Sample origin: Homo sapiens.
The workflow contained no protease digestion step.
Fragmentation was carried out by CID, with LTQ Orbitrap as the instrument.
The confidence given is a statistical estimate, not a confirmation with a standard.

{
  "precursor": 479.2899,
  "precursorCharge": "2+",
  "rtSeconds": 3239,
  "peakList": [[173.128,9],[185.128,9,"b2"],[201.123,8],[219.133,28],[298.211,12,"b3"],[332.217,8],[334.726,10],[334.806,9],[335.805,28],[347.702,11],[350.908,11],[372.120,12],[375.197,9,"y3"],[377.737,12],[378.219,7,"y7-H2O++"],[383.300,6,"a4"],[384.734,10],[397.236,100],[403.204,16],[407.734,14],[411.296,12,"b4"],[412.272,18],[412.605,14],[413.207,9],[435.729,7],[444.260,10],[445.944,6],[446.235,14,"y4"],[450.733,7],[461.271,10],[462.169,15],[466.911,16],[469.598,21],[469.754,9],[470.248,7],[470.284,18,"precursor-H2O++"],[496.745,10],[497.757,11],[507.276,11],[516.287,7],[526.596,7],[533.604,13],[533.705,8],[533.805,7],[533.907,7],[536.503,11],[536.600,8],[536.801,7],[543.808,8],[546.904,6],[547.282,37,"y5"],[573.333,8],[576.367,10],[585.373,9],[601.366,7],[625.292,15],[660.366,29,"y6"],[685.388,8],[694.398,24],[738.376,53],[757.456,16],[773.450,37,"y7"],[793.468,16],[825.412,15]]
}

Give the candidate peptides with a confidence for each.
IAILTAAER
How sure: confident, 99%

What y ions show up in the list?
y3, y4, y5, y6 and y7.